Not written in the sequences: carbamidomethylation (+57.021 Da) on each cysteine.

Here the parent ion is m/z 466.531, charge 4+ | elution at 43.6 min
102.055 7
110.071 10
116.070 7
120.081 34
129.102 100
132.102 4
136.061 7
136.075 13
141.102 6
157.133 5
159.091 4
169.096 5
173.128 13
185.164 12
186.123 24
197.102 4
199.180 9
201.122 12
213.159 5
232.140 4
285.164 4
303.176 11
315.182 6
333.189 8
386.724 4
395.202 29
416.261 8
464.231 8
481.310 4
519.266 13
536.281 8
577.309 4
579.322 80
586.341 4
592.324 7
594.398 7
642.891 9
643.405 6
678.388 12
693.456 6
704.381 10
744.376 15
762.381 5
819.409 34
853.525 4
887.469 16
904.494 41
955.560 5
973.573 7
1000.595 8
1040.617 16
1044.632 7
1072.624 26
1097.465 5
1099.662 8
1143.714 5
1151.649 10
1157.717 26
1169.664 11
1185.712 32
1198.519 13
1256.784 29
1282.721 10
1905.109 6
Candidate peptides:
1) GKFMKPGKVVLVLAGRY	0.99
Modifications: none
Elemental formula: C88H147N23O19S
Calculated mass: 1862.0964 Da
Backbone bonds with an ion: 8 of 16
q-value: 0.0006
Taxon: Mus musculus
Precursor neutral mass: 1862.095 Da
What each peak is: y5 = 579.322, Imm-F = 120.081, b11 = 1185.712, y3 = 395.202, a11 = 1157.717, b10 = 1072.624, b2 = 186.123, Imm-Y = 136.075, y6 = 678.388, b12 2+ = 642.891, b4 = 464.231, b3 = 333.189, a10 = 1044.632, int(PGKVVL) = 594.398, b5 = 592.324, b3-H2O = 315.182, b2-NH3 = 169.096, int(AGR) = 285.164, int(PGKVV) = 481.310

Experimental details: In terms of species, the sample is from Mus musculus. Conditions of this sample: extract: 80% acetonitrile supernatant, HLB solid phase extraction, reduced and alkylated peptides. The peptides were analyzed without enzymatic digestion. Mass spectrometer: Q Exactive.